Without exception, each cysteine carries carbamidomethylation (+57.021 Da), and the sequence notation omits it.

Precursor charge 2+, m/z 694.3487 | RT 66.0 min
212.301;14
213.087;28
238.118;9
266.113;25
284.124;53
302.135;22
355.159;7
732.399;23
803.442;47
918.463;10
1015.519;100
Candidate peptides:
  ETAAPDAPAIEFR (90%)
Mods: none; Calculated mass: 1386.6779 Da; Bonds covered: 5 of 12; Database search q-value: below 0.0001; Observed mass: 1386.683 Da; Residues the ladder does not order: E1-A3, P8-R13
Annotated peaks: {"213.087": "b2-H2O", "284.124": "b3-H2O", "302.135": "b3", "355.159": "b4-H2O", "732.399": "y6", "803.442": "y7", "918.463": "y8", "1015.519": "y9"}

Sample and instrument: organism=Microbacterium sp. Sample details: strain: Viu2A. Enzyme used for proteolysis: trypsin. Mass spectrometer: Q Exactive HF.